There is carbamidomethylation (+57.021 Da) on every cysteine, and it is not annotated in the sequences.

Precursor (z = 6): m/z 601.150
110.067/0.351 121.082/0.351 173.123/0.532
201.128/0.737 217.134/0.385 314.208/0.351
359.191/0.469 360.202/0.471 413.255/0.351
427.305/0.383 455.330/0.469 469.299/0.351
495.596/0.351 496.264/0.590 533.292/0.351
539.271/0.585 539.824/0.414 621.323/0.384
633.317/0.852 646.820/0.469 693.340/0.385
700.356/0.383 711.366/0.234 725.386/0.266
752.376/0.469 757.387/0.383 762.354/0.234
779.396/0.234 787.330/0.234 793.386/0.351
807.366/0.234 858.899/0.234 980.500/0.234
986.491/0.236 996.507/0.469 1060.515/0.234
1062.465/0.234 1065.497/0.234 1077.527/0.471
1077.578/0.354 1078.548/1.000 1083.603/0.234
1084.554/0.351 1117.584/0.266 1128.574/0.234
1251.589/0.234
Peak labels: [(496.264, "y4"), (633.317, "y5 +H"), (980.500, "y8 +FSL"), (1077.578, "y9 +P"), (646.820, "y11(2+) +SQ"), (314.208, "b3 +SLL"), (1060.515, "y9-17")]
Proposed peptides:
1. SLLVPSDFLSVHLSWLSAFPLSQPFSLHHPSR (prob. 0.60)

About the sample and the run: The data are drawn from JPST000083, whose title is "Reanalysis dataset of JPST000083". Source organism: Homo sapiens. The sample: strain: 414C2 induced pluripotent stem cell line; material: cells. Digestion enzyme: trypsin. Analysis was carried out on TripleTOF 5600.